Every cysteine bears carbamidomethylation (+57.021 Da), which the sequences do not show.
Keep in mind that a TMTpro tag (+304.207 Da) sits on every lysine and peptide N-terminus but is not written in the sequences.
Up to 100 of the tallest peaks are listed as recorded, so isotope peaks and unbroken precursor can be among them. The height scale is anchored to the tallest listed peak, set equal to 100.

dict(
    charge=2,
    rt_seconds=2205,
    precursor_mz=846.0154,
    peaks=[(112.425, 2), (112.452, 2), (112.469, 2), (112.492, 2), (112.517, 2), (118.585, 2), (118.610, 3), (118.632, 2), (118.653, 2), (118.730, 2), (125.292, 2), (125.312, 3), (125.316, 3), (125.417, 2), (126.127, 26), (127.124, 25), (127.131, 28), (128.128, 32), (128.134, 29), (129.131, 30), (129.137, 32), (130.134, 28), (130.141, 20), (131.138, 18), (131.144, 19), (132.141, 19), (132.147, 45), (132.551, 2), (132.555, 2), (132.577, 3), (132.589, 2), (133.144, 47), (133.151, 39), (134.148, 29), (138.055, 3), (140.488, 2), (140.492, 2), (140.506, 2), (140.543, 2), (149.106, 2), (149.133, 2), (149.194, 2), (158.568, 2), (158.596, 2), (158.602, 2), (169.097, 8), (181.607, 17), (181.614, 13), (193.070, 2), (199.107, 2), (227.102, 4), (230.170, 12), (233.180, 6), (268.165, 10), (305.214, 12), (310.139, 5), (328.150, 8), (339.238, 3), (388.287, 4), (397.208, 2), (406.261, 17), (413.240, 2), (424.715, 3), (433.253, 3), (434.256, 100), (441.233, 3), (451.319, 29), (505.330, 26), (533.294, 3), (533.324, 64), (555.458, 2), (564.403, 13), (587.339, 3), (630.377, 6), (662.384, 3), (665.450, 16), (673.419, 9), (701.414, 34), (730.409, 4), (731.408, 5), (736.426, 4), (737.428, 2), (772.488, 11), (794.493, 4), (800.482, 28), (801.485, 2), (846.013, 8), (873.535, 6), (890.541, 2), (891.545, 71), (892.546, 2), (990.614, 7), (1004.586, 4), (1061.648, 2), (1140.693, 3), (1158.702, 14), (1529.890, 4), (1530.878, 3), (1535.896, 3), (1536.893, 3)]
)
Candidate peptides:
  EVPAVPETLK [99%]
PTMs: only the fixed ones; Chemical formula: C65[13C]14H133N13[15N]4O22; Theoretical neutral mass: 1690.0162 Da; Precursor error: +0.0 ppm; Matched intensity: 85%; Backbone bonds with an ion: 9 of 9; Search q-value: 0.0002; Protein: Large ribosomal subunit protein uL30 (RPL7, P18124); Protein's organism: Homo sapiens; Residues the ladder does not order: none
Identified fragments: b1 = 434.256, y5 = 891.545, b2 = 533.324, tag reporter = 133.144, tag reporter = 132.147, tag reporter = 133.151, b4 = 701.414, tag reporter = 129.137, tag reporter = 128.128, tag reporter = 129.131, tag reporter = 134.148, tag reporter = 128.134, y1 = 451.319, tag reporter = 130.134, b5 = 800.482, tag reporter = 127.131, a2 = 505.330, tag reporter = 126.127, tag reporter = 127.124, tag reporter = 130.141, tag reporter = 132.141, tag reporter = 131.144, tag reporter = 131.138, a1 = 406.261, y3 = 665.450, y8 = 1158.702, y2 = 564.403, intact tag = 305.214, a5 = 772.488, internal-VPA = 268.165, a4 = 673.419, internal-PET = 328.150, internal-PA = 169.097, parent 2+ = 846.013, y6 = 990.614, b3 = 630.377, y5-H2O = 873.535, internal-PET-H2O = 310.139, internal-PE = 227.102, y4 = 794.493, internal-PETL = 441.233, y8-H2O = 1140.693, internal-AVPE = 397.208, y5 13C = 892.546, internal-PE-CO = 199.107, y7 = 1061.648, b5 13C = 801.485

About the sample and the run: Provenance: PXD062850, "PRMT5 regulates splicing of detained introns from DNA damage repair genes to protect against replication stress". The sample is from Homo sapiens. Sample conditions: material: Merkel cell carcinoma cells. The sample was digested using trypsin. Fragmentation: HCD; instrument: Orbitrap Eclipse.